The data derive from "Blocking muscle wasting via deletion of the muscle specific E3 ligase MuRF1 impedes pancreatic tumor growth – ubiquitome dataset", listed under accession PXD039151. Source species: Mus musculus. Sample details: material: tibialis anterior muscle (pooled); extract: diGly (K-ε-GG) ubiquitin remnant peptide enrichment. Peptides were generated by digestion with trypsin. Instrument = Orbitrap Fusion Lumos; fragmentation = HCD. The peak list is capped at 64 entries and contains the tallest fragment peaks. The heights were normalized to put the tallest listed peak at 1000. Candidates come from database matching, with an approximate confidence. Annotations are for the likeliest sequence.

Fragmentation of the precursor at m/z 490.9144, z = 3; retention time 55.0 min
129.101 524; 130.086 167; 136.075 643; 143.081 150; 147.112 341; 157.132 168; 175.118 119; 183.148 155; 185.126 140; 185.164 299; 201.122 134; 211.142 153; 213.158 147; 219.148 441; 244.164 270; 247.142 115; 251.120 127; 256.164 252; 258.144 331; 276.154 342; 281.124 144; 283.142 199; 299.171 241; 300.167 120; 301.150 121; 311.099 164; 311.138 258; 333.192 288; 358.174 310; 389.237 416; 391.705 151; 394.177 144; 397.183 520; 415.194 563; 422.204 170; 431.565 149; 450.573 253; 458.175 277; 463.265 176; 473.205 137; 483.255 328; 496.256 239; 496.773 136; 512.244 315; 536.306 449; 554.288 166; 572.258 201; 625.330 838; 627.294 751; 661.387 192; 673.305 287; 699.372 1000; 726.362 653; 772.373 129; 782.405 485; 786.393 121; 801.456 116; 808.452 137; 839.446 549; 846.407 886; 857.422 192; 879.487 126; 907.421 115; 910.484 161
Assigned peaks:
- 129.101: y1-H2O
- 130.086: y1-NH3
- 136.075: imm(Y)
- 147.112: y1
- 258.144: y2-H2O
- 276.154: y2
- 283.142: b2-NH3
- 300.167: b2
- 389.237: y3
- 397.183: b3-H2O
- 415.194: b3
- 458.175: internal M(ox)YF
- 473.205: internal DPLM(ox)
- 512.244: b4
- 536.306: y4
- 625.330: b5
- 699.372: y5
- 772.373: b6
- 782.405: y6-CH4SO
- 846.407: y6
Candidate: GK(gg)DPLM(ox)YFIEK (confident, 99%)
Precursor mass error: -0.7 ppm
Bonds covered: 9 of 10
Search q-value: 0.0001
Precursor neutral mass: 1469.721 Da
Order not fixed by the main ion series: G1-K2